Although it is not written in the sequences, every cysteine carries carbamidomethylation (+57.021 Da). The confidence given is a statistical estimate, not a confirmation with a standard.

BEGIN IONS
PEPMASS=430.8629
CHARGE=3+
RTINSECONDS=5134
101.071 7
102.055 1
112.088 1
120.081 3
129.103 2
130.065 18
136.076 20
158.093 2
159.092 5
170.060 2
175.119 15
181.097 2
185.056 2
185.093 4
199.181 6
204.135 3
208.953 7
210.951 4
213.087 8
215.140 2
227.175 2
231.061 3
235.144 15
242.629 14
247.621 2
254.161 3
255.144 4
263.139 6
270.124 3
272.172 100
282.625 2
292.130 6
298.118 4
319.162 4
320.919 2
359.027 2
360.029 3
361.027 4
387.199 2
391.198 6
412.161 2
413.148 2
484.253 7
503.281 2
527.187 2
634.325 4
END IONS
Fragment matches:
- y1 +R, 175.12
- y2 +P, 272.17
- y3 +D, 387.20
- y4 +P, 484.25
- y4²⁺, 242.63
- b2 +VY, 263.14
- b3 +Q, 391.20
- y1-NH3, 158.09
- y2-H2O, 254.16
- y2-NH3, 255.14
- a2, 235.14
- int(DP-CO), 185.09
- int(DP), 213.09
- int(DD), 231.06
- int(YQ), 292.13
- imm(Q), 101.07
- imm(R-NH3), 112.09
- imm(Y), 136.08
- imm(W), 159.09
Peptide call: VYQWDDPDPR (prob. 0.99)
PTMs: none | Molecular formula: C58H79N15O19 | Explained intensity: 72% | Taxon: Homo sapiens | Stretches of unproven order: V1-Y2, W4-D6

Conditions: Origin (species): Homo sapiens. Recorded for this sample: material: prostate tissue, formalin-fixed paraffin-embedded; method: Super-SILAC spike-in standard, SAX fractionation, Q Exactive; extract: whole cell protein extract, FASP digest. The enzyme used for digestion was trypsin. Fragmentation = HCD.